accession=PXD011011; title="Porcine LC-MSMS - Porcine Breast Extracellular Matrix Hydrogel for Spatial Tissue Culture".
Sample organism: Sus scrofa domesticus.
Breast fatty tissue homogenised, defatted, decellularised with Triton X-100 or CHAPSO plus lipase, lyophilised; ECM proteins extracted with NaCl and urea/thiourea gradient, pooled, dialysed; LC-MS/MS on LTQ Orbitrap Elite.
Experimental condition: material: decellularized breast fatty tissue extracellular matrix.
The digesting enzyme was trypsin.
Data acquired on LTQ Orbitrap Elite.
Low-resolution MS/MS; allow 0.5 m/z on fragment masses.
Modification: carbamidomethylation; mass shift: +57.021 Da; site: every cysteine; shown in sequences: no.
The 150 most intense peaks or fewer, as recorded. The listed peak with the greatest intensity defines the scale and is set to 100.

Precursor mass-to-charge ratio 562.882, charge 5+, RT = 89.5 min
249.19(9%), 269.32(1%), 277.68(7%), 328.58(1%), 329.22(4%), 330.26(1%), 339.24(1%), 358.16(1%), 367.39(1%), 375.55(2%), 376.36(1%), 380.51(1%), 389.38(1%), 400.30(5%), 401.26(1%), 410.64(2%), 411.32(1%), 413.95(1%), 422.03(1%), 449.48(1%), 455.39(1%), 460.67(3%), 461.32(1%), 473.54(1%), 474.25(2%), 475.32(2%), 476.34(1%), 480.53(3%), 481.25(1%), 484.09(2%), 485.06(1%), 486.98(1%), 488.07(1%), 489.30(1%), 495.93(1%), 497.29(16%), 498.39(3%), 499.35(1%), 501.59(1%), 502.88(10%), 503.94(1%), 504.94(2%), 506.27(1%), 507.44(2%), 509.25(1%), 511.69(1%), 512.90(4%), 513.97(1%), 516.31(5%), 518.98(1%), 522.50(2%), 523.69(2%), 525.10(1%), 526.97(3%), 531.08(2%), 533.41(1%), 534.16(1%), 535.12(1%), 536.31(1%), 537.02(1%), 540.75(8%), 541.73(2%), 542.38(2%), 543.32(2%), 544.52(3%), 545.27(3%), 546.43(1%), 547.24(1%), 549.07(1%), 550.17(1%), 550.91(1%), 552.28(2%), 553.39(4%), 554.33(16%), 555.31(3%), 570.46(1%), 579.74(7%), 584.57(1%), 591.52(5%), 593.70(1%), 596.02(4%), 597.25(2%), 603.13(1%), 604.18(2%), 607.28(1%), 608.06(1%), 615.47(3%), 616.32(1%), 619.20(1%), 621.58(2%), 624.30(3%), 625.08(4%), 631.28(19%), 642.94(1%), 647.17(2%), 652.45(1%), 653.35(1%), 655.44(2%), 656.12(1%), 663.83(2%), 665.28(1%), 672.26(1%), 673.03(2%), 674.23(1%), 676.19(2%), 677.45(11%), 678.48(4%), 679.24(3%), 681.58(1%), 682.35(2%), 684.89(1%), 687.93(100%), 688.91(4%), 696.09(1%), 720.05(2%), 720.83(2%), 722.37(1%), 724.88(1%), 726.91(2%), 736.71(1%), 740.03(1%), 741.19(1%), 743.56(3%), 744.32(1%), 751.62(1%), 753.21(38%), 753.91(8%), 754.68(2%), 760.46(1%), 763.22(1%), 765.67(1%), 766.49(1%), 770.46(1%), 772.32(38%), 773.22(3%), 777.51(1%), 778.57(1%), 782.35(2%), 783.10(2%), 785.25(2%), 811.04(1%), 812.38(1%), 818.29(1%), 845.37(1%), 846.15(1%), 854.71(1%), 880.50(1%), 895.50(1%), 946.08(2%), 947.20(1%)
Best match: GHNGLQGLP[+15.9949]GLAGHHGDQGAP[+15.9949]GPVGPAGPR
Certainty: about even, 60%
Next best: anything else, about even, 40%
Precursor neutral mass: 2809.374 Da
What each peak is: y5++ at 249.19, y3+ at 329.22, y4+ at 400.30, y4+ isotope at 401.26, y5+ at 497.29, y5+ isotope at 498.39, y6+ at 554.33, y6+ isotope at 555.31, b20+++ at 631.28, b22+++ at 687.93, y16++ at 743.56, b24+++ at 753.21, b25+++ at 772.32